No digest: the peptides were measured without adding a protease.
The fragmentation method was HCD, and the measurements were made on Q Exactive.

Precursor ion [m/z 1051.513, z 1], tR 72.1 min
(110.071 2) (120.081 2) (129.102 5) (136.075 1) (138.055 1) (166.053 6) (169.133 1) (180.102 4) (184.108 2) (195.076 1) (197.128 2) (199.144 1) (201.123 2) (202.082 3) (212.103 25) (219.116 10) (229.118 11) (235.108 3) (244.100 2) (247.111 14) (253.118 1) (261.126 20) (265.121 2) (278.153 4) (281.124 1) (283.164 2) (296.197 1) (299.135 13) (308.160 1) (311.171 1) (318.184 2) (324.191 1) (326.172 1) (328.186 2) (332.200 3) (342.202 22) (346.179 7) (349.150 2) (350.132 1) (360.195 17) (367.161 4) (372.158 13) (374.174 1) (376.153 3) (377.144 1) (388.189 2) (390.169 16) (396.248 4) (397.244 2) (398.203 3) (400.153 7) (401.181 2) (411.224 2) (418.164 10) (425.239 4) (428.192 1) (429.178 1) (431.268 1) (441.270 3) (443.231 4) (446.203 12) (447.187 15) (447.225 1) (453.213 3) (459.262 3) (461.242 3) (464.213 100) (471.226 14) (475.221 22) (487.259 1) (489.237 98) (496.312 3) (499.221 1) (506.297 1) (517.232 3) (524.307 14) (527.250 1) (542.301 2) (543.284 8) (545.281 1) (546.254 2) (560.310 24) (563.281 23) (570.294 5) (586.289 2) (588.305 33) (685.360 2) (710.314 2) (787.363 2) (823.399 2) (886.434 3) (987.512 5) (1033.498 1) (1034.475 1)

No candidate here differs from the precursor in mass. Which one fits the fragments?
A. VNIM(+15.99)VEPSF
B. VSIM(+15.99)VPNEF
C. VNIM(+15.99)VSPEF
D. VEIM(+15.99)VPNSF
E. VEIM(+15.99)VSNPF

VEIM(+15.99)VPNSF, labeled D.

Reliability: firm, 99%
Fragment ions: imm F 120.081; int(VP-CO) 169.133; int(PN-CO) 184.108; int(VP) 197.128; a2 201.123; int(NS) 202.082; int(PN) 212.103; int(M(+15.99)V-CO) 219.116; b2 229.118; y2-H2O 235.108; int(M(+15.99)V) 247.111; y2 253.118; int(IM(+15.99)) 261.126; int(PNS-H2O) 281.124; int(PNS) 299.135; int(VPN) 311.171; b3 342.202; y3-H2O 349.150; int(IM(+15.99)V) 360.195; y3 367.161; int(EIM(+15.99)-H2O) 372.158; int(EIM(+15.99)) 390.169; int(VPNS) 398.203; b4-CH4SO 425.239; y4-H2O 446.203; y4-NH3 447.187; a4 461.242; y4 464.213; b4-H2O 471.226; b4 489.237; b5-CH4SO 524.307; y5-NH3 546.254; a5 560.310; y5 563.281; b5-H2O 570.294; b5 588.305; b6 685.360; y6 710.314; y7 823.399; b8 886.434; p-CH4SO 987.512; p-H2O 1033.498; p-NH3 1034.475